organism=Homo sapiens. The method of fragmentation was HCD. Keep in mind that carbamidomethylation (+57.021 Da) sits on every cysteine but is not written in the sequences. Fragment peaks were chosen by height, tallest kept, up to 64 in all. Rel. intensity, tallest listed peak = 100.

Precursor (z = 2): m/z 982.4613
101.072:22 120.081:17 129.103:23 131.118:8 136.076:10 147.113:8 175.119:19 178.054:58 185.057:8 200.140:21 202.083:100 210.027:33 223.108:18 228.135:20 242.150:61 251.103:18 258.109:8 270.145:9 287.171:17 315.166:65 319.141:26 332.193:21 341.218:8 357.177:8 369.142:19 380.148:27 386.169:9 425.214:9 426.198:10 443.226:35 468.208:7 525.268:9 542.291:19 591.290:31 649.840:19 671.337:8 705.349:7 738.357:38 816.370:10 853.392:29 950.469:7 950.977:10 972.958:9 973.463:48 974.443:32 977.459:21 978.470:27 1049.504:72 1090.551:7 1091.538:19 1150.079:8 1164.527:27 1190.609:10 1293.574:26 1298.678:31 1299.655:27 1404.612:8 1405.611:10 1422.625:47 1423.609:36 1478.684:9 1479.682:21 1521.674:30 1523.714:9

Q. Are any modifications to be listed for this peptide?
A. No, there is none to report.

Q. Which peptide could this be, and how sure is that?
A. SNLQVEEDPVDFGNSWK
Est. probability: 99%

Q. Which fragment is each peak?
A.
ion	m/z
b(2)	202.08
y(9)	1049.50
b(3)	315.17
internal LQ	242.15
y(12)	1422.63
y(6)	738.36
b(4)	443.23
y(5)	591.29
y(13)	1521.67
y(7)	853.39
y(10)	1164.53
internal FGN	319.14
y(11)	1293.57
y(1)-H2O	129.10
immonium Q	101.07
internal NL-CO	200.14
internal NL	228.14
b(5)	542.29
immonium F	120.08
a(3)	287.17
y(14)-H2O++	816.37
b(4)-NH3	426.20
y(12)-H2O isotope	1405.61
b(5)-NH3	525.27
b(4)-H2O	425.21
y(12)-H2O	1404.61
internal LQV	341.22
y(1)	147.11
internal QVE	357.18
b(6)	671.34
b(2)-NH3	185.06

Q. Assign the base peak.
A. That's b(2) at m/z 202.083, in other words the first 2 residues (SN), charge 1+.

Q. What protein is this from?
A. von Willebrand factor (VWF, P04275), residues 1010 to 1026.

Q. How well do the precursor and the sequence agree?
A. +6.2 ppm, based on a calculated m/z of 982.4552.